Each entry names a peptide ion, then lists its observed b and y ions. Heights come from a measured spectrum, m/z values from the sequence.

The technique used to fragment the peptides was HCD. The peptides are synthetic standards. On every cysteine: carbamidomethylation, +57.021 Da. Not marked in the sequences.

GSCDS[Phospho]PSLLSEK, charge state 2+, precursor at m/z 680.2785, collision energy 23
145.061 | 50 (b2) / 147.113 | 150 (y1) / 276.155 | 140 (y2) / 305.091 | 80 (b3) / 363.187 | 810 (y3) / 420.118 | 170 (b4)
476.271 | 420 (y4) / 589.356 | 130 (y5) / 608.252 | 1000 (y10^2+) / 651.768 | 210 (y11^2+) / 676.388 | 60 (y6) / 773.440 | 450 (y7)
884.286 | 40 (b8) / 940.439 | 290 (y8) / 997.370 | 130 (b9) / 1055.466 | 400 (y9) / 1213.444 | 50 (b11)

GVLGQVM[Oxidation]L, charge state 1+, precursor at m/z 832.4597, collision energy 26
270.181 | 100 (b3) / 279.137 | 110 (y2) / 378.206 | 500 (y3) / 455.261 | 250 (b5) / 506.264 | 90 (y4) / 554.330 | 1000 (b6)
563.286 | 440 (y5) / 676.370 | 660 (y6) / 701.365 | 590 (b7)

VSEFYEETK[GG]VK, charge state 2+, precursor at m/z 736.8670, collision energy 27
147.113 | 170 (y1) / 187.108 | 90 (b2) / 246.181 | 60 (y2) / 316.150 | 240 (b3) / 463.219 | 100 (b4) / 579.295 | 140 (y8^2+)
589.367 | 240 (y4) / 687.333 | 160 (y10^2+) / 718.409 | 400 (y5) / 847.452 | 660 (y6) / 1010.515 | 1000 (y7) / 1157.584 | 520 (y8)
1286.626 | 110 (y9) / 1373.658 | 140 (y10)

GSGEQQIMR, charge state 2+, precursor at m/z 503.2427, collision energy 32
145.061 | 220 (b2) / 175.119 | 460 (y1) / 202.082 | 30 (b3) / 306.159 | 740 (y2) / 331.125 | 100 (b4) / 338.184 | 80 (y5^2+)
402.705 | 10 (y6^2+) / 419.243 | 560 (y3) / 431.216 | 20 (y7^2+) / 459.183 | 40 (b5) / 474.732 | 40 (y8^2+) / 547.302 | 770 (y4)
587.242 | 20 (b6) / 675.361 | 1000 (y5) / 700.326 | 10 (b7) / 804.403 | 180 (y6) / 861.425 | 550 (y7)

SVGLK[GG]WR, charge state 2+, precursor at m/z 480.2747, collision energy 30
175.119 | 40 (y1) / 187.108 | 160 (b2) / 244.129 | 90 (b3) / 358.714 | 50 (y4^2+) / 361.198 | 110 (y2) / 387.224 | 80 (y5^2+)
436.759 | 40 (y6^2+) / 603.336 | 250 (y3) / 716.420 | 100 (y4) / 773.442 | 1000 (y5)

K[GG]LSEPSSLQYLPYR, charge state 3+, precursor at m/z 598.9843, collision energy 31
175.119 | 120 (y1) / 218.121 | 100 (y3^2+) / 335.182 | 30 (b5^2+) / 338.182 | 80 (y2) / 356.229 | 100 (b2) / 420.224 | 30 (y6^2+)
435.235 | 720 (y3) / 548.319 | 430 (y4) / 572.304 | 220 (b4) / 612.325 | 60 (y10^2+) / 624.317 | 50 (b10^2+) / 680.859 | 40 (b11^2+)
711.382 | 1000 (y5) / 756.389 | 90 (b6) / 839.441 | 670 (y6) / 843.421 | 460 (b7) / 952.525 | 70 (y7) / 956.505 | 180 (b8)
1039.557 | 50 (y8) / 1084.563 | 160 (b9) / 1247.627 | 50 (b10)

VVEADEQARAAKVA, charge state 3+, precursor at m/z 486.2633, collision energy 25
189.123 | 20 (y2) / 199.144 | 230 (b2) / 317.218 | 10 (y3) / 328.187 | 30 (b3) / 472.270 | 30 (y9^2+) / 529.783 | 60 (y10^2+)
565.302 | 190 (y11^2+) / 629.823 | 1000 (y12^2+) / 634.833 | 20 (b12^2+) / 679.357 | 170 (y13^2+)

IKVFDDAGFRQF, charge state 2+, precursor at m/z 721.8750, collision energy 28
242.186 | 820 (b2) / 294.145 | 30 (y2) / 341.255 | 500 (b3) / 450.246 | 100 (y3) / 488.323 | 60 (b4) / 575.306 | 20 (b10^2+)
597.314 | 50 (y4) / 601.285 | 30 (y10^2+) / 603.350 | 160 (b5) / 639.336 | 130 (b11^2+) / 654.336 | 220 (y5) / 665.333 | 510 (y11^2+)
718.377 | 80 (b6) / 725.373 | 350 (y6) / 789.414 | 60 (b7) / 840.400 | 320 (y7) / 955.427 | 350 (y8) / 1102.495 | 860 (y9)
1149.605 | 40 (b10) / 1201.564 | 1000 (y10)

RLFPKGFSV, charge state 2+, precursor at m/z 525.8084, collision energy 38
118.086 | 110 (y1) / 205.118 | 490 (y2) / 257.660 | 10 (b4^2+) / 270.192 | 140 (b2) / 321.708 | 20 (b5^2+) / 350.219 | 200 (b6^2+)
352.187 | 30 (y3) / 417.261 | 1000 (b3) / 423.753 | 150 (b7^2+) / 467.269 | 80 (b8^2+) / 514.314 | 130 (b4) / 537.303 | 50 (y5)
634.356 | 100 (y6) / 642.409 | 570 (b5) / 699.430 | 440 (b6) / 781.424 | 20 (y7) / 846.498 | 90 (b7) / 933.531 | 20 (b8)

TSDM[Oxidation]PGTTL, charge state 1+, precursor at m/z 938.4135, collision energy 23
304.114 | 10 (b3) / 451.149 | 80 (b4) / 488.271 | 1000 (y5) / 548.202 | 20 (b5) / 605.224 | 70 (b6) / 635.307 | 70 (y6)
706.271 | 220 (b7) / 750.334 | 40 (y7) / 807.319 | 260 (b8)